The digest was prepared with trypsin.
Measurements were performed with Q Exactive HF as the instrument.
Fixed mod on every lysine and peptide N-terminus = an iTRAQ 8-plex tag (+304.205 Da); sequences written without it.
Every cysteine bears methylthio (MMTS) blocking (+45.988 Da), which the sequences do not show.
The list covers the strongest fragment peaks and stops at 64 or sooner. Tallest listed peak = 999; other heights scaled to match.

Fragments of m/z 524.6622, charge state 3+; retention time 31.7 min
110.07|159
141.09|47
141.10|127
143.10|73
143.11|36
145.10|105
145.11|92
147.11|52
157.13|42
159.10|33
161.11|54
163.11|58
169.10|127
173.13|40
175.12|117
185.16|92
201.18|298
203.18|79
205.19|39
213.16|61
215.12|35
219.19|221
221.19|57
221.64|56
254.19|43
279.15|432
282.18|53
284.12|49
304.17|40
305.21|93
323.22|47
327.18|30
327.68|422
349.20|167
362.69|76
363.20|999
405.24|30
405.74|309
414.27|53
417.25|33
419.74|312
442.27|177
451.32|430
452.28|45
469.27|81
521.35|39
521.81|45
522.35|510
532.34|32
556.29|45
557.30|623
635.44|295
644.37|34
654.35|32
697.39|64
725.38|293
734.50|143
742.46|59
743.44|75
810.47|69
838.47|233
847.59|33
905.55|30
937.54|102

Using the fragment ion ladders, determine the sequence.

The precursor m/z of 524.6622 at charge 3+ translates to a neutral mass of 1570.965 Da.

y series, reading in from the C-terminus, initial value water plus a proton (19.018):
y1 451.32: +432.30 = K(+304.21)
y2 522.35: +71.03 = A
y3 635.44: +113.09 = L/I
y4 734.50: +99.06 = V
y5 847.59: +113.09 = L/I
What is left from the last y ion to MH+: 724.38 = unidentified residues

b ions read from the N-terminal end; the starting point is a proton (1.007):
b1 442.27: +441.26 = H with the terminal +304.21
b2 557.30: +115.03 = D
b3 654.35: +97.05 = P
b4 725.38: +71.03 = A
b5 838.47: +113.09 = L/I
b6 937.54: +99.07 = V
The last b ion falls 616.42 short of MH+ minus water, which corresponds to unidentified residues

matched_peptide = HDPAIVLAK; calculated_mass = 1570.966 Da. The mass differences alone cannot distinguish L from I.

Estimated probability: 0.99
Assigned peaks:
* 110.07 = Imm-H
* 141.10 = internal PA-CO
* 169.10 = internal PA
* 185.16 = internal IV-CO
* 213.16 = internal IV
* 221.64 = b(1)++
* 279.15 = b(2)++
* 282.18 = internal PAI
* 284.12 = internal DPA
* 305.21 = tag ion
* 327.68 = b(3)++
* 363.20 = b(4)++
* 414.27 = a(1)+
* 419.74 = b(5)++
* 442.27 = b(1)+
* 451.32 = y(1)+
* 469.27 = b(6)++
* 522.35 = y(2)+
* 557.30 = b(2)+
* 635.44 = y(3)+
* 654.35 = b(3)+
* 697.39 = a(4)+
* 725.38 = b(4)+
* 734.50 = y(4)+
* 810.47 = a(5)+
* 838.47 = b(5)+
* 847.59 = y(5)+
* 937.54 = b(6)+